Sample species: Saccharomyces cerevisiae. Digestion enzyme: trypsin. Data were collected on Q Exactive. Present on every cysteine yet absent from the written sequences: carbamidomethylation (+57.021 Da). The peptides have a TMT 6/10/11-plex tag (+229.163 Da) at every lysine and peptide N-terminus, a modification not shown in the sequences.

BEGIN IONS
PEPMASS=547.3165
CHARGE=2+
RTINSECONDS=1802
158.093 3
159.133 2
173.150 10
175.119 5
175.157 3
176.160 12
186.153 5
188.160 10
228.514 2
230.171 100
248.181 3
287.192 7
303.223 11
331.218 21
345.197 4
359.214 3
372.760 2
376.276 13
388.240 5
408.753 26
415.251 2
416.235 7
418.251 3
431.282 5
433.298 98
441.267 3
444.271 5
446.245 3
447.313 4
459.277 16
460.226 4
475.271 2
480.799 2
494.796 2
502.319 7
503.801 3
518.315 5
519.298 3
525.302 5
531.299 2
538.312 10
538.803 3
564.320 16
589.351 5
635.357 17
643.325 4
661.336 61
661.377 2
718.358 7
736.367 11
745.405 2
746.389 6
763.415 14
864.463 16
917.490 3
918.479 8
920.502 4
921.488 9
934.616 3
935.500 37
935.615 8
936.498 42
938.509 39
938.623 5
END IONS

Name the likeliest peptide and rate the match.
GETGSGK
Probability correct: 0.85
Next best: something else (confidence 0.15)

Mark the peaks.
376.276 y1, 433.298 y2, 287.192 b1, 416.235 b2, 661.336 b5, 718.358 b6, 502.319 y3-18, 661.377 y5-17, 643.325 b5-18, 388.240 a2, 538.312 prec-18^2, 538.803 prec-17^2, 230.171 tag ion

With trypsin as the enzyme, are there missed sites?
There are none.

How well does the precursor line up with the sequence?
With a calculated m/z of 547.3163, the error comes to +0.3 ppm.

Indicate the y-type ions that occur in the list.
y1 and y2.